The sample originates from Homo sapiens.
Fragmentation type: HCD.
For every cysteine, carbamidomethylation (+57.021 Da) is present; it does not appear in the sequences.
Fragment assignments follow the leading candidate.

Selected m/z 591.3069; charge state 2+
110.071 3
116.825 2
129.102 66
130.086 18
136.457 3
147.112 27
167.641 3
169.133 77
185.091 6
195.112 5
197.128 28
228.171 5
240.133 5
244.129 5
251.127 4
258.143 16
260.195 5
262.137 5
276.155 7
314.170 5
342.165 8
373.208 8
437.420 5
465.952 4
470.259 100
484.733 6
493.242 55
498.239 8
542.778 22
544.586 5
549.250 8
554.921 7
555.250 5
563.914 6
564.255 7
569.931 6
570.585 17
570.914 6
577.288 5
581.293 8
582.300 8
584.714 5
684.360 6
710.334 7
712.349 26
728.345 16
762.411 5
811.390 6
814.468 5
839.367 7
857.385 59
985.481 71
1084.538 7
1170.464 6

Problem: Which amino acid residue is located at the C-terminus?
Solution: Lysine, i.e. K.

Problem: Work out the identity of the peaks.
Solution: 147.112 y1 +K, 276.155 y2 +E, 373.208 y3 +P, 470.259 y4 +P, 728.345 y6 +EE, 857.385 y7 +E, 985.481 y8 +K, 493.242 y8²⁺, 1084.538 y9 +V, 542.778 y9²⁺, 197.128 b2 +PV, 712.349 b6, 129.102 y1-H2O, 130.086 y1-NH3, 258.143 y2-H2O, 581.293 y5-H2O, 710.334 y6-H2O, 484.733 y8-NH3²⁺, 169.133 a2, 582.300 parent-H2O²⁺, 195.112 int PP, 228.171 int VK

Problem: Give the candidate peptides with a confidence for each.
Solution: PVKEEEPPEK [99%]

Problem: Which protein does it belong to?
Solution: SAP domain-containing ribonucleoprotein (SARNP, P82979), residues 71 to 80.

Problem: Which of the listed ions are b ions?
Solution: b2 and b6.